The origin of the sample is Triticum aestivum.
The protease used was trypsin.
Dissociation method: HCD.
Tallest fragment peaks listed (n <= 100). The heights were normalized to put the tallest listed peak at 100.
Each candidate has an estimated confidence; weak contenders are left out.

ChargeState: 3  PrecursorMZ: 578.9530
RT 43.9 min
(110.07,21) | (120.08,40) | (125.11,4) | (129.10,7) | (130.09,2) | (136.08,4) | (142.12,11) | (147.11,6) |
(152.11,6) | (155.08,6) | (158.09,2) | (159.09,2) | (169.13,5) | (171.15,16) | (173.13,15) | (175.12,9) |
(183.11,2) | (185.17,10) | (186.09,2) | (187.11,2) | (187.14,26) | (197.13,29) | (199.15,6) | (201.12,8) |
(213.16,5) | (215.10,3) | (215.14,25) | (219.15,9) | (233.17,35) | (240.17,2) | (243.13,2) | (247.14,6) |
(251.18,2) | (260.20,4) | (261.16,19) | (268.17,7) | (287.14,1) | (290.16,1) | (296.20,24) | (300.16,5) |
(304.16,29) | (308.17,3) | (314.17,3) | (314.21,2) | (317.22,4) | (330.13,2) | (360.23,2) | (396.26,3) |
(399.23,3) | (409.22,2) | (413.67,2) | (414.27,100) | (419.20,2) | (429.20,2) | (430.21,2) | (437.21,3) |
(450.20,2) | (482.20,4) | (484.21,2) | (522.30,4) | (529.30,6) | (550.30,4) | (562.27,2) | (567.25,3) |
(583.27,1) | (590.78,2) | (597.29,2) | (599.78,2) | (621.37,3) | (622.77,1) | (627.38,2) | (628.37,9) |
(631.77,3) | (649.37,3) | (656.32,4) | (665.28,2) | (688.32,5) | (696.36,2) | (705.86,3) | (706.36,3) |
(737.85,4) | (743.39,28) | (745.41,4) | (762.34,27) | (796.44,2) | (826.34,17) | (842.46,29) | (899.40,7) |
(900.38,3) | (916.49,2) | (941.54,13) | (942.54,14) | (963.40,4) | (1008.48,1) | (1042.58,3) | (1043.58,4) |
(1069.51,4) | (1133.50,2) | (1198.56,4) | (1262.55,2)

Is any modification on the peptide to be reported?
Yes. To be listed: oxidation on M10.

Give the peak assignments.
ion	m/z
y1	175.12
y2	304.16
y6	826.34
y6^2	413.67
y7	963.40
y7^2	482.20
y9	1133.50
y9^2	567.25
y10	1262.55
y10^2	631.77
y11^2	688.32
y12^2	737.85
b2	261.16
b3	360.23
y1-17	158.09
y2-17	287.14
y6-64	762.34
y7-64	899.40
y9-64	1069.51
y10-64	1198.56
y10-64^2	599.78
y10-18^2	622.77
y11-64^2	656.32
y12-64^2	705.86
a2	233.17
internal-IEG	300.16
internal-GLH	308.17
internal-VIEG	399.23
internal-EGLH	437.21
Imm-H	110.07
Imm-F	120.08
Imm-Y	136.08
y12-64^2 isotope	706.36

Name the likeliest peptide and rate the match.
IFVIEGLHPM(ox)YDER - very high, 99%
Likely co-fragmented peptide: LTVVDVDPGLK [z=2] - y1 147.11, b2 215.14, y2 260.20, y3 317.22, y4 414.27, y5 529.30, y6 628.37, y7 743.39, y8 842.46, y9 941.54, y10 1042.58